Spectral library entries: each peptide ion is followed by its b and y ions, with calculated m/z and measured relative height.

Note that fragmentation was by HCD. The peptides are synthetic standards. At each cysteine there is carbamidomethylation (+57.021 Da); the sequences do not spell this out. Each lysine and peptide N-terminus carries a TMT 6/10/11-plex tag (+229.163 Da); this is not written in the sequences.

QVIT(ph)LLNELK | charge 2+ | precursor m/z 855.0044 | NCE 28
358.229   95.0 = b1+
376.276   83.0 = y1+
457.297   90.0 = b2+
489.360   60.0 = y2+
570.381   100.0 = b3+
618.402   23.0 = y3+
732.445   75.0 = y4+
845.529   76.0 = y5+
864.479   12.0 = b5+
958.613   96.0 = y6+
977.563   23.0 = b6+
1091.606   8.0 = b7+
1139.627   9.0 = y7+
1220.649   15.0 = b8+
1252.712   12.0 = y8+
1333.733   13.0 = b9+
1351.780   13.0 = y9+

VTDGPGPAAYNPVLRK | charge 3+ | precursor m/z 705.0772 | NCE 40
266.692   2.0 = y2++
323.234   1.0 = y3++
329.239   46.0 = b1+
376.276   43.0 = y1+
421.295   17.0 = y5++
430.286   15.0 = b2+
478.316   6.0 = y6++
532.377   5.0 = y2+
545.313   100.0 = b3+
559.848   6.0 = y7++
595.366   6.0 = y8++
602.335   38.0 = b4+
630.885   3.0 = y9++
645.461   5.0 = y3+
679.411   25.0 = y10++
707.922   12.0 = y11++
744.529   4.0 = y4+
756.409   90.0 = b6+
784.959   72.0 = y13++
841.582   38.0 = y5+
853.462   2.0 = b7+
869.478   3.0 = b15++
892.996   16.0 = y15++
924.499   19.0 = b8+
955.625   23.0 = y6+
995.536   20.0 = b9+
1118.688   23.0 = y7+
1158.599   5.0 = b10+
1189.725   17.0 = y8+
1260.763   9.0 = y9+
1272.642   8.0 = b11+
1357.815   18.0 = y10+
1414.837   26.0 = y11+
1511.890   7.0 = y12+
1568.911   6.0 = y13+
1683.938   1.0 = y14+
1784.986   2.0 = y15+

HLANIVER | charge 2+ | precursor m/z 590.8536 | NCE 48
175.119   95.0 = y1+
304.162   12.0 = y2+
333.200   35.0 = b4++
367.229   100.0 = b1+
389.742   3.0 = b5++
403.230   9.0 = y3+
480.313   38.0 = b2+
516.314   7.0 = y4+
551.350   35.0 = b3+
630.357   5.0 = y5+
665.393   79.0 = b4+
701.394   15.0 = y6+
778.477   10.0 = b5+
814.478   18.0 = y7+

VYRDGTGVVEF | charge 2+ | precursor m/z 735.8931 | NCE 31
166.086   13.0 = y1+
295.129   6.0 = y2+
329.239   9.0 = b1+
394.197   3.0 = y3+
410.729   2.0 = b5++
461.253   2.0 = b6++
489.764   13.0 = b7++
492.302   3.0 = b2+
539.298   44.0 = b8++
588.832   47.0 = b9++
648.403   2.0 = b3+
653.354   100.0 = b10++
708.356   2.0 = y7+
763.430   11.0 = b4+
820.451   1.0 = b5+
921.499   2.0 = b6+
978.521   9.0 = b7+
1077.589   22.0 = b8+
1142.548   13.0 = y10+
1176.657   13.0 = b9+
1305.700   4.0 = b10+

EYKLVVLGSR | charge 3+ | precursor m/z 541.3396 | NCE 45
175.119   82.0 = y1+
262.151   8.0 = y2+
319.172   19.0 = y3+
359.213   52.0 = b1+
432.257   27.0 = y4+
440.271   68.0 = b3++
496.813   100.0 = b4++
522.276   19.0 = b2+
531.325   31.0 = y5+
546.347   87.0 = b5++
550.871   5.0 = y8++
595.881   29.0 = b6++
630.393   24.0 = y6+
632.403   13.0 = y9++
652.423   5.0 = b7++
680.934   3.0 = b8++
743.477   24.0 = y7+
879.534   6.0 = b3+
992.618   6.0 = b4+
1091.687   4.0 = b5+

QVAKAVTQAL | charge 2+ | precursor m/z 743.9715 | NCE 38
132.102   6.0 = y1+
203.139   3.0 = y2+
331.198   2.0 = y3+
358.229   61.0 = b1+
432.245   2.0 = y4+
457.297   29.0 = b2+
478.818   75.0 = b5++
528.352   100.0 = b6++
578.876   67.0 = b7++
642.906   92.0 = b8++
678.424   45.0 = b9++
885.592   6.0 = b4+
956.629   9.0 = b5+
959.609   5.0 = y7+
1030.646   8.0 = y8+
1055.698   6.0 = b6+
1129.714   10.0 = y9+
1156.745   3.0 = b7+